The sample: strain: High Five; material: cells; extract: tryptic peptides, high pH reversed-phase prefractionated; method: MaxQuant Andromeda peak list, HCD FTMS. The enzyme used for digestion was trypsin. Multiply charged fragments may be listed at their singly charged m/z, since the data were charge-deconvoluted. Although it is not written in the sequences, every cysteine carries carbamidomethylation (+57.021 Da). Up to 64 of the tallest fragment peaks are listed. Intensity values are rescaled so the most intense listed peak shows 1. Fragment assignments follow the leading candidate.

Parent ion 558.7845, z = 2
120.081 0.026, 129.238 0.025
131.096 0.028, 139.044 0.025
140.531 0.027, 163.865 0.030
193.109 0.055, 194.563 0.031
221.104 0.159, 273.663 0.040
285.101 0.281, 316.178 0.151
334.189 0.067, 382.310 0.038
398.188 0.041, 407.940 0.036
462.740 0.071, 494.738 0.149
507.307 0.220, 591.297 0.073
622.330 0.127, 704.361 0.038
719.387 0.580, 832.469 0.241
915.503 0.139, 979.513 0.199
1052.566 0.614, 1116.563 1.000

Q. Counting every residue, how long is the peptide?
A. Length: 9 residues.

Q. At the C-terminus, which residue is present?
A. Lysine [K].

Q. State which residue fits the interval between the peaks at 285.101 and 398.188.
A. Gap 113.087: leucine or isoleucine (L/I), residue mass 113.084.

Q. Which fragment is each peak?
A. 507.307 y4; 622.330 y5 +N(deam); 719.387 y6 +P; 832.469 y7 +L; 979.513 y8 +M(ox); 285.101 b2 +HM(ox); 398.188 b3 +L; 915.503 y8-CH4SO; 221.104 b2-CH4SO; 334.189 b3-CH4SO; 1116.563 precursor; 120.081 immonium F

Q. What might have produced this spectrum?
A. HM(ox)LPN(deam)GFRK
Confidence in the match: firm

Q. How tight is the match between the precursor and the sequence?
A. By calculation the m/z is 558.7846, which means an error of -0.1 ppm.

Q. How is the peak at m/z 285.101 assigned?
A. The peak at m/z 285.101 is b2: the first 2 residues (HM), charge 1+.